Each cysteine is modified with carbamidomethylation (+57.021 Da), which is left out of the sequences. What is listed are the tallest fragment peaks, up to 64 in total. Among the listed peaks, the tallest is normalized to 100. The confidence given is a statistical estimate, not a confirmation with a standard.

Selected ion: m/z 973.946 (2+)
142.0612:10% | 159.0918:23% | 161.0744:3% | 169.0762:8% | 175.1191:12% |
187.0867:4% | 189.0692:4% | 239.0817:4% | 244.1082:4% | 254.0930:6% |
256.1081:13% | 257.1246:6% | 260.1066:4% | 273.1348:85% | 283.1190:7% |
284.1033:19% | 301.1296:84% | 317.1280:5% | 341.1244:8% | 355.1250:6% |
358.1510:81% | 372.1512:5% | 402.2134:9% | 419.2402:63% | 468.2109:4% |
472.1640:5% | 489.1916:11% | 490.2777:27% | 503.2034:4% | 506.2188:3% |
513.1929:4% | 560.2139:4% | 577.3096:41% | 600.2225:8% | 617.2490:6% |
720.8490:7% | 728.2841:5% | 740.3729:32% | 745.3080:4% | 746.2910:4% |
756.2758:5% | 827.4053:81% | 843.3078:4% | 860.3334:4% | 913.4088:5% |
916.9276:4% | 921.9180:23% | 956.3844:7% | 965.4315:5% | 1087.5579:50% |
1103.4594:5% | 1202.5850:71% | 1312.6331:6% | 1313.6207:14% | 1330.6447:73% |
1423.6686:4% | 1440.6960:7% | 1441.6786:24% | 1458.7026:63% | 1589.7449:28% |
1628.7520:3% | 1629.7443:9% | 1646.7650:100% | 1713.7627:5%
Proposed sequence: NWGMQQDLFSYSAPFR
Assignment confidence: 0.99
Molecular formula: C89H123N23O25S
Theoretical neutral mass: 1945.8781 Da
Intensity explained: 90%
Protein: Phycobiliprotein ApcE (apcE, Q55544)
Residues: 410-425
Species: Synechocystis sp.
Neutral mass: 1945.877 Da
Labelled peaks: y(14) (1646.7650), a(2) (273.1348), b(2) (301.1296), y(7) (827.4053), b(3) (358.1510), y(11) (1330.6447), y(10) (1202.5850), y(12) (1458.7026), y(3) (419.2402), y(9) (1087.5579), y(5) (577.3096), y(6) (740.3729), y(13) (1589.7449), y(4) (490.2777), y(12)-NH3 (1441.6786), Imm-W (159.0918), b(2)-NH3 (284.1033), y(11)-NH3 (1313.6207), y(1) (175.1191), b(4) (489.1916), y(14)-NH3 (1629.7443), y(3)-NH3 (402.2134), b(5)-NH3 (600.2225), b(3)-NH3 (341.1244), y(12)-H2O (1440.6960), y(12)-H2O++ (720.8490), b(2)-H2O (283.1190), int. QQ (257.1246), b(5) (617.2490), y(11)-H2O (1312.6331), b(9)-NH3 (1103.4594), int. GMQ (317.1280), b(6)-NH3 (728.2841), b(4)-NH3 (472.1640), int. QQD (372.1512), precursor-NH3++ (965.4315), int. MQ (260.1066), b(7)-NH3 (843.3078), b(7) (860.3334), int. GM (189.0692), y(15)++ (916.9276), int. WG (244.1082), b(6) (745.3080), int. GM-CO (161.0744), y(14)-H2O (1628.7520)

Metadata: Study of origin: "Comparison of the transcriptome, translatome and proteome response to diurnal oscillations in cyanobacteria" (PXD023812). The origin of the sample is Synechocystis sp. PCC 6803 substr. GT-I. Protease: trypsin. Instrument: Q Exactive HF; fragmentation: HCD.